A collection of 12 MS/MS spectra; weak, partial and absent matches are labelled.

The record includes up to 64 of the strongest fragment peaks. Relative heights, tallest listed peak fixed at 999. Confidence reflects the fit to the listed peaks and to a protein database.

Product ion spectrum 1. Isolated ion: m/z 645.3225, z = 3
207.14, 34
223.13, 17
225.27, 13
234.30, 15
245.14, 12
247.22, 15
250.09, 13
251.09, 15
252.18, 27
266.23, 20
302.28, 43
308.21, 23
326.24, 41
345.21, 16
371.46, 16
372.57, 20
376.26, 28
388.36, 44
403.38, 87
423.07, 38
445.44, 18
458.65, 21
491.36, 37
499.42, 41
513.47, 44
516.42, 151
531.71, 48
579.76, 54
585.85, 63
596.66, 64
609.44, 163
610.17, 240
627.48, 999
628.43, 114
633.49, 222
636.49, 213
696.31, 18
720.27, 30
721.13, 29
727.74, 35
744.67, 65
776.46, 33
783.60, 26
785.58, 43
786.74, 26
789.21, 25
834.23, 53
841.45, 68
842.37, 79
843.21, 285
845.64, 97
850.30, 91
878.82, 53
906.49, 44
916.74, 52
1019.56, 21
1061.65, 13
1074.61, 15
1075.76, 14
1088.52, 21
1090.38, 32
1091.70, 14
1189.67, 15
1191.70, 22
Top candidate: no reliable match

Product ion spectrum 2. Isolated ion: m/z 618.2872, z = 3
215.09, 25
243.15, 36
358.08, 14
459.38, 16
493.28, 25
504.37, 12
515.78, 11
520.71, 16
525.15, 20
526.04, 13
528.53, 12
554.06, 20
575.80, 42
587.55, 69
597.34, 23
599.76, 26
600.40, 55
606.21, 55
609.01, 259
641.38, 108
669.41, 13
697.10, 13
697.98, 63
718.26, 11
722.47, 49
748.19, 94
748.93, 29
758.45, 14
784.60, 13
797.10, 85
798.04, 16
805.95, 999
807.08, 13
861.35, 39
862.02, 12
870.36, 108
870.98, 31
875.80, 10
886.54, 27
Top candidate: LEDTLMTHQDEQQEK[+8.0142]
Certainty: 99%
Protein match: DNA polymerase I (polA, A0A0H3K8Y7); Position in protein: 256-270
Fragment matches:
mz,ion
805.95,y13^2
641.38,y10^2
870.36,y14^2
748.19,y12^2
797.10,y13-H2O^2
697.98,y11^2
575.80,y9^2
861.35,y14-H2O^2
243.15,b2
215.09,a2
525.15,y8^2

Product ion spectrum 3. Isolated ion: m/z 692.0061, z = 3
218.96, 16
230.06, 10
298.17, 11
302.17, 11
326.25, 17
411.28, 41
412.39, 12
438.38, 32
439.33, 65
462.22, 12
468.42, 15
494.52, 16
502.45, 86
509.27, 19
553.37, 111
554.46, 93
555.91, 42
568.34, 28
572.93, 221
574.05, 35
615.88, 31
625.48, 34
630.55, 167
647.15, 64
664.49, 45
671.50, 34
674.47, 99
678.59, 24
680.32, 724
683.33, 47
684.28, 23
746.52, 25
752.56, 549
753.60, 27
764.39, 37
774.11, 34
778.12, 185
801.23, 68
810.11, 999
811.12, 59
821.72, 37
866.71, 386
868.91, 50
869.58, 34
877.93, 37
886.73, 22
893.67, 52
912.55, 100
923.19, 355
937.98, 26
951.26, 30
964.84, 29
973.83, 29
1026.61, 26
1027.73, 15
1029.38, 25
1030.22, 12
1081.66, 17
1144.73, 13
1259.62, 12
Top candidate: QTLIDMIDNHEFDSLFK[+8.0142]
Certainty: 99%
Protein match: Mannose-6-phosphate isomerase (NWMN_2541, A0A0H3KFC5); Position in protein: 134-150
Fragment matches:
mz,ion
810.11,y13^2
752.56,y12^2
866.71,y14^2
923.19,y15^2
572.93,y9^2
778.12,b13-H2O^2
630.55,y10^2
553.37,b5-H2O
912.55,b8-H2O
674.47,a6
502.45,y4
439.33,b4-NH3
893.67,y7
764.39,y6
438.38,b4-H2O
615.88,y15^3
973.83,y16^2
1026.61,b9-H2O
746.52,y6-H2O
1027.73,b9-H2O M+1
1144.73,y9
1259.62,y10

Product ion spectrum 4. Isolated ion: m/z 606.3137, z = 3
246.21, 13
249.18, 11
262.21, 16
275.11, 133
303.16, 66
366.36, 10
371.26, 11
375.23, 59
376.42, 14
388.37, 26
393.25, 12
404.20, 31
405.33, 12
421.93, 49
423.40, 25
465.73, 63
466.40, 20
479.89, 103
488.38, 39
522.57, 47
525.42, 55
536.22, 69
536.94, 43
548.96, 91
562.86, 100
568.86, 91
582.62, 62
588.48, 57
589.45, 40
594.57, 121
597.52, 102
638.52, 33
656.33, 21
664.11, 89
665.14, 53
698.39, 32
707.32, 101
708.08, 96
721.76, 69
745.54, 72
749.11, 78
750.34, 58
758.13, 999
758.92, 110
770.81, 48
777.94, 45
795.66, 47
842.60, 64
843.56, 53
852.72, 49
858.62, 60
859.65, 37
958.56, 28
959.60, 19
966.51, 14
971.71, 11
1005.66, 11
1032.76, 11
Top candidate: [+26.0157]-LYTSYGTYGFLHQIK
Certainty: 75%
Fragment matches:
mz,ion
758.13,y13^2
275.11,a2
707.32,y12^2
664.11,y11^2
303.16,b2
842.60,y7
582.62,y10^2
525.42,y4
421.93,y7^2
488.38,b8^2
638.52,y5
404.20,b3
388.37,y3
405.33,b3 M+1
1005.66,y8

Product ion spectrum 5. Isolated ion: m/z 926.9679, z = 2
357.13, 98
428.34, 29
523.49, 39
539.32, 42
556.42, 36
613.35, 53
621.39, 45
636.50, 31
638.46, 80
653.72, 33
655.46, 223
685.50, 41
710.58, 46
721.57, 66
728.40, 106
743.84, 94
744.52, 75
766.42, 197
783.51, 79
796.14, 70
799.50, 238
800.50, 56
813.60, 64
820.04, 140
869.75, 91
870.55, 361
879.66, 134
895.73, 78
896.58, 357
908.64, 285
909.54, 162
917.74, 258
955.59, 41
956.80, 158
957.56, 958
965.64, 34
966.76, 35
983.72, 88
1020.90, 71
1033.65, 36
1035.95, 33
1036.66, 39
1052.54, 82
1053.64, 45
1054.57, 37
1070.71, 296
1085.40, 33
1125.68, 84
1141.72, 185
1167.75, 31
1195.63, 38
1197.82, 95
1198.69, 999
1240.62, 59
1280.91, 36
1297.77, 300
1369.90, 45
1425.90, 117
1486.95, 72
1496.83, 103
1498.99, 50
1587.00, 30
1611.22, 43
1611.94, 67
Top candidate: NEIAQVGAISAADEEIGR[+10.0083]
Certainty: 99%
Protein match: Chaperonin GroEL (groEL, A6QIM7); Position in protein: 141-158
Fragment matches:
mz,ion
1198.69,y12
957.56,y9
870.55,y8
896.58,b9
1297.77,y13
1070.71,y10
799.50,y7
655.46,b6
766.42,b8-NH3
1141.72,y11
879.66,b9-NH3
1425.90,y14
728.40,y6
1496.83,y15
357.13,b3
983.72,b10
1125.68,b12
1052.54,y10-H2O
638.46,b6-NH3
783.51,b8
1611.94,b16
1240.62,b13
800.50,y7 M+1
613.35,y5
710.58,y6-H2O
1369.90,b14
539.32,b5-NH3
955.59,a10
1036.66,b11-H2O
556.42,b5
965.64,b10-H2O
428.34,b4

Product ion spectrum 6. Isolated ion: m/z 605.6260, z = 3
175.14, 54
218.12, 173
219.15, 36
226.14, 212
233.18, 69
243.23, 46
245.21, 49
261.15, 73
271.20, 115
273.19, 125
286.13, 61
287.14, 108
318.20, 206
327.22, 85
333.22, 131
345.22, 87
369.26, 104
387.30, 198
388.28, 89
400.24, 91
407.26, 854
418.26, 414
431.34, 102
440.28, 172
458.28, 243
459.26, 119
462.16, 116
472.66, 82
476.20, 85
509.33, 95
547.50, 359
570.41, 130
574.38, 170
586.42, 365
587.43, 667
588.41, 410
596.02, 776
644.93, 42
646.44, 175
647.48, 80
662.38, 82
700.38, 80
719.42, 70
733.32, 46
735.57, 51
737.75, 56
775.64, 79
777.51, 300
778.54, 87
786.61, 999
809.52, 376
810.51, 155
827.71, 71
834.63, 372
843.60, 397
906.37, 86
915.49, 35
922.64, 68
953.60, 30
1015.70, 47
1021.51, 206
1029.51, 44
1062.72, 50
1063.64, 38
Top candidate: unassigned

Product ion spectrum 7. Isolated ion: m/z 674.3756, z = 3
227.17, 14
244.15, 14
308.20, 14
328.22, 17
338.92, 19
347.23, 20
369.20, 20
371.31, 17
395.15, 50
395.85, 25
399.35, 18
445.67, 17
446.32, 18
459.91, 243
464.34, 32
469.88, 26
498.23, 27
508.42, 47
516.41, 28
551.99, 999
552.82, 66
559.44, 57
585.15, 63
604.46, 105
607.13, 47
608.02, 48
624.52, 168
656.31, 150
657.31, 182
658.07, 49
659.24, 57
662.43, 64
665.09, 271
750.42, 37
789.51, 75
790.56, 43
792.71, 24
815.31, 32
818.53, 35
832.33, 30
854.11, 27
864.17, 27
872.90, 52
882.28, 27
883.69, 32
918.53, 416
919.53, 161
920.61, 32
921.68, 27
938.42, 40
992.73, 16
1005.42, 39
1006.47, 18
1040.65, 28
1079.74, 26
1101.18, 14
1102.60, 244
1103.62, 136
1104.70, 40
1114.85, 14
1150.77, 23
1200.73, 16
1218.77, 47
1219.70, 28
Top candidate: not identified

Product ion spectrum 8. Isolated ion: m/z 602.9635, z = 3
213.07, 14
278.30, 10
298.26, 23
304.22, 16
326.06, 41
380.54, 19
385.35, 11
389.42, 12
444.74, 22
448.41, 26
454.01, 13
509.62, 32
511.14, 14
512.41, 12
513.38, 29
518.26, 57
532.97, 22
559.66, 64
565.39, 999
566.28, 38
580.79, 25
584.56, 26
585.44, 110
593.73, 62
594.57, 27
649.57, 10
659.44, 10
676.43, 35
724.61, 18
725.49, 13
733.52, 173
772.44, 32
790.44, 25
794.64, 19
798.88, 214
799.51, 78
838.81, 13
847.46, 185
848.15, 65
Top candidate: IPMNSNDEEQK[+8.0142]QVTR[+10.0083]
Certainty: 99%
Protein match: Valine--tRNA ligase (valS, A6QHJ8); Position in protein: 652-666
Fragment matches:
mz,ion
565.39,y14^3
798.88,y13^2
847.46,y14^2
733.52,y12^2
518.26,y8^2
676.43,y11^2
772.44,b7
513.38,y4
444.74,y7-H2O^2

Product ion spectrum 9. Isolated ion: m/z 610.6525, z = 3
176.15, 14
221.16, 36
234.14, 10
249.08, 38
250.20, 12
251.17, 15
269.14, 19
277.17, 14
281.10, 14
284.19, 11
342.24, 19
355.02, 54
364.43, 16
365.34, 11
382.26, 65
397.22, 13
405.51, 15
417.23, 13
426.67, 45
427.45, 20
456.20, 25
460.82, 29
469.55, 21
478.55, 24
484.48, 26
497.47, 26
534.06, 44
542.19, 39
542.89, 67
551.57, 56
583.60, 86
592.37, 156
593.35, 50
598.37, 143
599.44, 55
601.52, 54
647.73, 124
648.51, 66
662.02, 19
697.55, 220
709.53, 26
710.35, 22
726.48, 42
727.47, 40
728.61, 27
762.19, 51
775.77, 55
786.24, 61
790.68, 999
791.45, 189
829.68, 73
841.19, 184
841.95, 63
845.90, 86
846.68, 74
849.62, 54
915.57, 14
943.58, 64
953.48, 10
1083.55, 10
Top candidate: M[+15.9949]TEIVEFLSDGK[+8.0142]LASR[+10.0083]
Certainty: 40%
Fragment matches:
mz,ion
592.37,y5
593.35,y5 M+1
249.08,b2
221.16,a2
456.20,y4

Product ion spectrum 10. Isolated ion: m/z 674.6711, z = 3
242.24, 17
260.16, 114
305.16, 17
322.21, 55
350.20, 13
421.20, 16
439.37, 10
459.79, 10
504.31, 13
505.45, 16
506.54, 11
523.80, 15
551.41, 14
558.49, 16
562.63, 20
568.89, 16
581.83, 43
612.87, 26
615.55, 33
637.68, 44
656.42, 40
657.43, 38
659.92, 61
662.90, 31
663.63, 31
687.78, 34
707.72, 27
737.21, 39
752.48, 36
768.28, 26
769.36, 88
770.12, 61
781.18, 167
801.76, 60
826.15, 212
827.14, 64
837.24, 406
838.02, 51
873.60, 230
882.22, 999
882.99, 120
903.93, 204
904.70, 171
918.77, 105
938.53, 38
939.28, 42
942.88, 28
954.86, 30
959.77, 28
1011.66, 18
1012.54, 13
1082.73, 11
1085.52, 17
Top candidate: WYAEKDFASLLH[+57.0215]EDLK
Certainty: 70%
Fragment matches:
mz,ion
882.22,b14^2
837.24,y14^2
260.16,y2
918.77,y15^2
322.21,a2
737.21,y12^2
938.53,b15^2
615.55,y10^2
662.90,b11^2
612.87,y15^3

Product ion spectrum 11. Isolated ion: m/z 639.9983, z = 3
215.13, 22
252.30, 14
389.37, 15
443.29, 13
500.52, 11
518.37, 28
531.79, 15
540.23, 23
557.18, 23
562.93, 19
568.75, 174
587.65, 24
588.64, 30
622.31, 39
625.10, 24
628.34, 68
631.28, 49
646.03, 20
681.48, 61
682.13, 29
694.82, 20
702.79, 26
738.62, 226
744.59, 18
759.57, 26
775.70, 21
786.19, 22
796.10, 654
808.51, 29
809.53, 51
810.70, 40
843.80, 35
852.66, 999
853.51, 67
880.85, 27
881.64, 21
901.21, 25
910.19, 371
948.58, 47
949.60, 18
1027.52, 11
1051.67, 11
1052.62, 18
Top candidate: VDIDNADNIGFLIEHPK[+8.0142]
Certainty: 99%
Protein match: ABC transporter ATP-binding protein (NWMN_1867, A0A0H3K9G3); Position in protein: 57-73
Fragment matches:
mz,ion
852.66,y15^2
796.10,y14^2
910.19,y16^2
738.62,y13^2
568.75,y15^3
628.34,b6
681.48,y12^2
631.28,y5
948.58,y8
518.37,y4
557.18,b5
540.23,b5-NH3
215.13,b2
646.03,y11^2
949.60,y8 M+1
443.29,b4
1027.52,b10

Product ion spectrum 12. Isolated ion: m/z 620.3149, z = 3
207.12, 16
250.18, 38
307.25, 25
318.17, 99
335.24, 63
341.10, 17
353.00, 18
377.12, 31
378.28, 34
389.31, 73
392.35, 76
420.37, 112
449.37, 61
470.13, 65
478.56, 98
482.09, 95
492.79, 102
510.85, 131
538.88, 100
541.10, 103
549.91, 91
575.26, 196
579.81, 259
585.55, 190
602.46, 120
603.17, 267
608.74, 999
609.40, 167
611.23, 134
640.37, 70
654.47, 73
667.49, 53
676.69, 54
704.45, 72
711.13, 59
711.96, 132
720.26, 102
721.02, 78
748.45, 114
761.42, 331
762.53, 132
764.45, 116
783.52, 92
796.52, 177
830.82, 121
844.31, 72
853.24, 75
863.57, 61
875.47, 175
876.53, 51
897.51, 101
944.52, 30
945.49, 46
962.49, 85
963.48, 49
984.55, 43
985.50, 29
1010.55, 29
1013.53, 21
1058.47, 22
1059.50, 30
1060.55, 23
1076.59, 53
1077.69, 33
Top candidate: LK[+8.0142]GISFENSNGEWAYK[+8.0142]
Certainty: 99%
Protein match: Uncharacterized protein (NWMN_0364, A0A0H3K685); Position in protein: 71-86
Fragment matches:
mz,ion
761.42,y6
603.17,y10^2
575.26,y4
796.52,y14-H2O^2
875.47,y7
762.53,y6 M+1
420.37,b4
720.26,y12^2
492.79,b9^2
897.51,b8
538.88,y9^2
318.17,y2
482.09,y8^2
783.52,b7
549.91,b10^2
962.49,y8
389.31,y3
654.47,b6
704.45,y5
449.37,b8^2
1076.59,y9
876.53,y7 M+1
963.48,y8 M+1
945.49,y8-NH3
984.55,b9
250.18,b2
1077.69,y9 M+1
1059.50,y9-NH3
985.50,b9 M+1
307.25,b3
1060.55,y9-NH3 M+1
1058.47,y9-H2O

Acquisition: Species of origin: Staphylococcus aureus subsp. aureus str. Newman. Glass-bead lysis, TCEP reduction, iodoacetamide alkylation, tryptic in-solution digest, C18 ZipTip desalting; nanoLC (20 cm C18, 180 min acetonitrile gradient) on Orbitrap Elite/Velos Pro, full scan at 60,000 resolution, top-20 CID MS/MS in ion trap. Proteolysis: trypsin. Fragment tolerance: 0.5 m/z.